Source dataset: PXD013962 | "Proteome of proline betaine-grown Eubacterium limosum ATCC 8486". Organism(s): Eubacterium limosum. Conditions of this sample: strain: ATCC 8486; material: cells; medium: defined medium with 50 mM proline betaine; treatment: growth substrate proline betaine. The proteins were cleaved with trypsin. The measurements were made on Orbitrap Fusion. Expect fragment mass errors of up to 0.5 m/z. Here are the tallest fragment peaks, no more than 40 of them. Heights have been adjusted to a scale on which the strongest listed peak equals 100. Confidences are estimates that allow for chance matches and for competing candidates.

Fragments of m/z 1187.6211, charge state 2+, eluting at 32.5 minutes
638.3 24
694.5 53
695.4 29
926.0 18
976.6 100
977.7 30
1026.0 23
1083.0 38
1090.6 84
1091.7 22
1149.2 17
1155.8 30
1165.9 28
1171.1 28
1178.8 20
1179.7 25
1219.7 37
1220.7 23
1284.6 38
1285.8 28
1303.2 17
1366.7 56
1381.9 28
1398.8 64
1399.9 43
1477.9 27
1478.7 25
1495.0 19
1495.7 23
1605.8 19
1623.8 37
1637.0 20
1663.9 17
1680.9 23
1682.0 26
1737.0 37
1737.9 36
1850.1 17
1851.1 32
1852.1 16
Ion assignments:
694.5	y6
976.6	y9
1090.6	y10
1219.7	y11
1366.7	y12
1495.0	y13
1623.8	y14
1737.0	y15
1850.1	y16
1083.0	y19 2+
638.3	b6
1155.8	b10
1284.6	b11
1398.8	b12
1495.7	b13
1680.9	b15
1605.8	y14-H2O
1477.9	b13-H2O
1663.9	b15-NH3
1178.8	prec-H2O 2+
695.4	y6 isotope
977.7	y9 isotope
1091.7	y10 isotope
1220.7	y11 isotope
1285.8	b11 isotope
1399.9	b12 isotope
1478.7	b13-H2O isotope
1682.0	b15 isotope
1737.9	y15 isotope
Best hit: IPNSIILEQFENPANPIAHEK
Posterior probability: 99%
Mods: none
Chemical formula: C107H168N28O33
Calculated monoisotopic mass: 2373.2329 Da
Mass error: -2.2 ppm
Intensity explained: 80%
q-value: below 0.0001
Neutral mass: 2373.228 Da
Residues the ladder does not order: I1-P2, N3-I5, A14-N15, P16-K21